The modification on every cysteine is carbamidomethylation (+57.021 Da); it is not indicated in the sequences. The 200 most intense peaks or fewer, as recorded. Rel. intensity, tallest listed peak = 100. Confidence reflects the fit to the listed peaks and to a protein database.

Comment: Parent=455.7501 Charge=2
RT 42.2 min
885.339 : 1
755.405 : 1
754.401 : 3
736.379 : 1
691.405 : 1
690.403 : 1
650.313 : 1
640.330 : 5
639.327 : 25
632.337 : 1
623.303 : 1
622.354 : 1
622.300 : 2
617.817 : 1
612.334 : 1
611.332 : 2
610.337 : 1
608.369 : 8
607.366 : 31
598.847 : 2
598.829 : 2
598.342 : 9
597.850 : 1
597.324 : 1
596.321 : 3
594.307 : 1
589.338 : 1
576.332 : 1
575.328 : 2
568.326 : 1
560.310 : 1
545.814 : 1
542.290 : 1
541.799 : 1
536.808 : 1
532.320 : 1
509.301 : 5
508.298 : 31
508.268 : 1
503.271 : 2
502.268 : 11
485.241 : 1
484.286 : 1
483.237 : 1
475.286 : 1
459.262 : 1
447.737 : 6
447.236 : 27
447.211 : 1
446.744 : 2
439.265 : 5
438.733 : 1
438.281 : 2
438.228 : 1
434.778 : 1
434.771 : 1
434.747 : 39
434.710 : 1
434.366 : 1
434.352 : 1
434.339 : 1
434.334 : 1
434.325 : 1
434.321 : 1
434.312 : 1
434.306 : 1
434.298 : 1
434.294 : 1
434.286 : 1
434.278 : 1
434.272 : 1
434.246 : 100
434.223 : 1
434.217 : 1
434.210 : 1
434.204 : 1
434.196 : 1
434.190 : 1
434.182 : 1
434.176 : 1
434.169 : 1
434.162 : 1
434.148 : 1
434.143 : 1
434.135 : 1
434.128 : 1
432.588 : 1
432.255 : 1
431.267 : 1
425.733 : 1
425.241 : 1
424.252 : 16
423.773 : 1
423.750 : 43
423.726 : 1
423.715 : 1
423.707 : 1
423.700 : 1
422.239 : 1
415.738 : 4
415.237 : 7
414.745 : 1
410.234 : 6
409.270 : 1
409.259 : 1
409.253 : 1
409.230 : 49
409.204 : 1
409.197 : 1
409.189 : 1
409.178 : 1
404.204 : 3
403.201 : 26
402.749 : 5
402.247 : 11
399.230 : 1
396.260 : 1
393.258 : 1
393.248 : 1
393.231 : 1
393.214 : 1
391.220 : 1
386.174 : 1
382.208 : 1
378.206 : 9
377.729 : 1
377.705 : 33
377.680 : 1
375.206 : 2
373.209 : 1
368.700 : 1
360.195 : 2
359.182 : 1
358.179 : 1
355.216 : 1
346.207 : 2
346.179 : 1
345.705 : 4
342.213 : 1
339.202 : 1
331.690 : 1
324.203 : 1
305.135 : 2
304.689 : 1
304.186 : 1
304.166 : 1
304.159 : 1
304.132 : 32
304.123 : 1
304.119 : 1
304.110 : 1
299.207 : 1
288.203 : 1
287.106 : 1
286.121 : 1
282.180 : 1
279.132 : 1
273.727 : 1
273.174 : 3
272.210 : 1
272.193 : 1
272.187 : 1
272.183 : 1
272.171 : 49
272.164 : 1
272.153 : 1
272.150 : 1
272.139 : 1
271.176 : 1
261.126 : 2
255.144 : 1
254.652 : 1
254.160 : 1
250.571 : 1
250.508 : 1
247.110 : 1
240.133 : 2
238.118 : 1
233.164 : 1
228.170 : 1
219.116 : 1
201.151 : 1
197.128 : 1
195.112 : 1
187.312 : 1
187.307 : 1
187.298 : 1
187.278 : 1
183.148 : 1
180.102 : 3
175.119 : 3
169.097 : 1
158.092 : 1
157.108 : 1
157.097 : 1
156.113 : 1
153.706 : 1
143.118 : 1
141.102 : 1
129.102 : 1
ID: [+43.0058]-LM[+15.9949]VVHPR - 90%
Modified residues: carbamylation on the N-terminus and oxidation on M2 | Formula: C39H67N13O10S | Explained intensity: 63% | Source protein: Pro-epidermal growth factor (Egf, P01132) | Taxon: Mus musculus | Measured neutral mass: 909.486 Da | Order not fixed by the main ion series: none
Peak identities: y1 at 175.12; y2 at 272.17; y3 at 409.23; y4 at 508.30; y4^2 at 254.65; y5 at 607.37; y5^2 at 304.19; y6 at 754.40; y6^2 at 377.71; b1 at 157.10; b2 at 304.13; b3 at 403.20; b4 at 502.27; b5 at 639.33; b6 at 736.38; y1-H2O at 157.11; y1-NH3 at 158.09; y2-H2O at 254.16; y2-NH3 at 255.14; y3-H2O at 391.22; y6-CH4SO at 690.40; y6-CH4SO^2 at 345.71; b2-CH4SO at 240.13; b2-H2O at 286.12; b3-CH4SO at 339.20; b5-CH4SO at 575.33; a1 at 129.10; a3 at 375.21; a5 at 611.33; precursor-CH4SO^2 at 423.75; precursor-H2O^2 at 446.74; precursor-NH3^2 at 447.24; internal M[+15.9949]V-CO at 219.12; internal M[+15.9949]V at 247.11; internal M[+15.9949]VV at 346.18; internal M[+15.9949]VVH at 483.24; y5^2 13C at 304.69; y6-CH4SO^2 13C at 346.21; y6^2 13C at 378.21; b3 13C at 404.20; precursor-CH4SO^2 13C at 424.25; precursor-NH3^2 13C at 447.74; b4 13C at 503.27; y4 13C at 509.30; b5-CH4SO 13C at 576.33; y5 13C at 608.37; a5 13C at 612.33; b5 13C at 640.33; y6-CH4SO 13C at 691.41; y6 13C at 755.41

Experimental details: Taxon: Mus musculus. The sample: genotype: humanized sickle cell disease (Townes); material: urinary exosomes. Enzyme used for proteolysis: trypsin. Recorded with CID fragmentation (instrument: LTQ Orbitrap).